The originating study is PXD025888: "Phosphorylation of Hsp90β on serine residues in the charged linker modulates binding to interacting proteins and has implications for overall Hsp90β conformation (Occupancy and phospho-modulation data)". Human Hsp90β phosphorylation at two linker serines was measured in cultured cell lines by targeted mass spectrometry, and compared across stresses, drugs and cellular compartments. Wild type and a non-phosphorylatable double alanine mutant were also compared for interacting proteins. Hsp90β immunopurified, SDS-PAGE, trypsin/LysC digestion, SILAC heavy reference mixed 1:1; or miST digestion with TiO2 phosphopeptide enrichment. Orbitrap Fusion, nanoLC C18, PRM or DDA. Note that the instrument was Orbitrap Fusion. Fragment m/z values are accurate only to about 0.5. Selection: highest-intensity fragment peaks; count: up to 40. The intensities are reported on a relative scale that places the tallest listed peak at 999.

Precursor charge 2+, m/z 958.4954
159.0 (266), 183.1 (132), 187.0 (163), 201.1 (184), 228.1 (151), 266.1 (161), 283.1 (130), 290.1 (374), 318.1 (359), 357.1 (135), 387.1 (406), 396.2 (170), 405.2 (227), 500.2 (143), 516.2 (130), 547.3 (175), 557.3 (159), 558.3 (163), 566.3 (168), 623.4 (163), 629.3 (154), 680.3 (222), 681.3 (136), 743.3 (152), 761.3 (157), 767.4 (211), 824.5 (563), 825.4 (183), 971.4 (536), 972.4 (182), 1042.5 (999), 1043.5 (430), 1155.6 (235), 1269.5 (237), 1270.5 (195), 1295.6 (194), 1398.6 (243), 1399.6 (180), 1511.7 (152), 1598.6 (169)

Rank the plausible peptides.
MWSIENIAFGSGGGLLQK[Label:13C(6)15N(2)] [99%]

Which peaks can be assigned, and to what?
159.0 [W immonium]; 266.1 [y2-NH3]; 283.1 [y2]; 290.1 [a2]; 318.1 [b2]; 387.1 [b3-H2O]; 396.2 [y3]; 405.2 [b3]; 500.2 [b4-H2O]; 566.3 [y5]; 623.4 [y6]; 629.3 [b5-H2O]; 680.3 [y7]; 743.3 [b6-H2O]; 761.3 [b6]; 767.4 [y8]; 824.5 [y9]; 825.4 [y9 iso1]; 971.4 [y10]; 972.4 [y10 iso1]; 1042.5 [y11]; 1043.5 [y11 iso1]; 1155.6 [y12]; 1269.5 [y13]; 1270.5 [y13 iso1]; 1398.6 [y14]; 1399.6 [y14 iso1]; 1511.7 [y15]; 1598.6 [y16]

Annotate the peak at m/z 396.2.
For m/z 396.2, the assignment is y3: the last 3 residues (LQK), charge 1+.